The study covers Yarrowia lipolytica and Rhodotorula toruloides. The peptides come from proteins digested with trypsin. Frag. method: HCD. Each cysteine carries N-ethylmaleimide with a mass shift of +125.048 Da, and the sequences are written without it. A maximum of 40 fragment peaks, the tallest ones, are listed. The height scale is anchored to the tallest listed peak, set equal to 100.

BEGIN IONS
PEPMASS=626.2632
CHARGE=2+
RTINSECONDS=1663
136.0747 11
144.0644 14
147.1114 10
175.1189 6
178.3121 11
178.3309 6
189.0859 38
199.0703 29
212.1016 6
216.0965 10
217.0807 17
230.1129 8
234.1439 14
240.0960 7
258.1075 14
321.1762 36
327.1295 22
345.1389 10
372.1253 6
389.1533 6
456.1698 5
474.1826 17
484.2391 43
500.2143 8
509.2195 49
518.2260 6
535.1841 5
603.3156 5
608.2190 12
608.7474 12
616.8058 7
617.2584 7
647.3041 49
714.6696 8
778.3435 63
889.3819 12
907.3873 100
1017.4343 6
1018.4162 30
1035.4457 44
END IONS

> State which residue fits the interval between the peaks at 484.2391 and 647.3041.
With a residue mass of 163.0633, tyrosine (Y) matches the gap of 163.0650.

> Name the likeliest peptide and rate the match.
DTQEMYYSSK (confidence 0.99)

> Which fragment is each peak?
y_1 147.1114 | y_2 234.1439 | y_3 321.1762 | y_4 484.2391 | y_5 647.3041 | y_6 778.3435 | y_7 907.3873 | y_8 1035.4457 | y_8++ 518.2260 | b_2 217.0807 | b_3 345.1389 | b_4 474.1826 | y_7-H2O 889.3819 | y_8-H2O 1017.4343 | y_8-NH3 1018.4162 | y_8-H2O++ 509.2195 | b_2-H2O 199.0703 | b_3-H2O 327.1295 | b_4-H2O 456.1698 | a_2 189.0859 | parent-H2O++ 617.2584 | internal-TQ-H2O 212.1016 | internal-TQ 230.1129 | internal-QE-H2O 240.0960 | internal-QE 258.1075 | imm. Y 136.0747

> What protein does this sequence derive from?
DNA 3'-5' helicase (FGENESH: predicted gene_2.356, A0A0K3CDU2, Rhodotorula toruloides), residues 840 to 849 (shared; other genes: 3).